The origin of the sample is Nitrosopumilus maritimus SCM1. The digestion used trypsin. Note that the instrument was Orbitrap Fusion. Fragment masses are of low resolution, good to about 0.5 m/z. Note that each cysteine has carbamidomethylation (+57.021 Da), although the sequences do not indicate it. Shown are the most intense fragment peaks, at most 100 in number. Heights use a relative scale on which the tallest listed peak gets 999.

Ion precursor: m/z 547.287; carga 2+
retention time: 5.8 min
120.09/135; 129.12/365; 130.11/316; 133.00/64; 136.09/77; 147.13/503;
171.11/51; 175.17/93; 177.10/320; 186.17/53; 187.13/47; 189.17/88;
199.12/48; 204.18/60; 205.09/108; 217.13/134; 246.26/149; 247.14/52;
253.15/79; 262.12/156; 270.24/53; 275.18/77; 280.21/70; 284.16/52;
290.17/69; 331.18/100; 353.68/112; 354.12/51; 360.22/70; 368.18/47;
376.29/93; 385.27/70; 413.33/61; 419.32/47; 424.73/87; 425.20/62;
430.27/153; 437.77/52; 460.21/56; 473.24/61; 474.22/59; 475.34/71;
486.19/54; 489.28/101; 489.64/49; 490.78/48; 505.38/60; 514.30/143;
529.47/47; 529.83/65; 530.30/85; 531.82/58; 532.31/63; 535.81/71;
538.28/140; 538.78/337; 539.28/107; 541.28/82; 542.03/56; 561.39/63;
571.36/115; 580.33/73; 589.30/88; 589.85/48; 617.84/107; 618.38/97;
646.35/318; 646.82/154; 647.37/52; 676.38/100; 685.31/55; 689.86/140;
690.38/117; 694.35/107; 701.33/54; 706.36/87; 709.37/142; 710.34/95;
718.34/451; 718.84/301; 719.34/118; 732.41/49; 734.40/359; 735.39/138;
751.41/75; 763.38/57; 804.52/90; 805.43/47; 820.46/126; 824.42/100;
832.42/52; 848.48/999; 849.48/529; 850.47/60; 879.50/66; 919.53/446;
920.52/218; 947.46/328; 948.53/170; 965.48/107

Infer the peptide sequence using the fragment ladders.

The neutral mass is 1092.559 Da for the 2+ precursor at m/z 547.287.

From a start of water plus a proton (19.018), the y ions read from the C-terminal end:
y1 147.13: +128.11 = K/Q
y2 246.26: +99.13 = V
y3 360.22: +113.96 = N
y5 580.33: +220.11 = a gap that may be G + Y (this step gives no order)
y6 709.37: +129.04 = E
y7 824.42: +115.05 = D
How far from the last y ion to MH+? 269.15 = a gap that may be L/I + R (this step gives no order)

b ladder, read from the N-terminal end, beginning with a proton (1.007):
b2 270.24: +269.23 = a gap that may be L/I + R (this step gives no order)
b3 385.27: +115.03 = D
b4 514.30: +129.03 = E
b5 571.36: +57.06 = G
b6 734.40: +163.04 = Y
b7 848.48: +114.08 = N
b8 947.46: +98.98 = V
Difference between MH+ less water and the last b ion: 128.10 = K/Q

The steps fix [gap 269.23]DEGYNV(K/Q), where a mass stands for residues that they leave open.

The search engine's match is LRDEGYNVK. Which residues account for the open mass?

LR weighs 269.185, for the gap of 269.23.
Calculated mass 1092.556 Da; observed 1092.559 Da.

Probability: 0.99
Fragment assignments:
147.13 y1 +K
246.26 y2 +V
360.22 y3 +N
262.12 y4++ +Y
580.33 y5 +G
709.37 y6 +E
824.42 y7 +D
270.24 b2 +LR
385.27 b3 +D
514.30 b4 +E
571.36 b5 +G
734.40 b6 +Y
848.48 b7 +N
424.73 b7++
947.46 b8 +V
129.12 y1-H2O
253.15 b2-NH3
368.18 b3-NH3
706.36 a6
820.46 a7
538.78 parent-H2O++
136.09 immonium Y
735.39 b6 isotope
849.48 b7 isotope
948.53 b8 isotope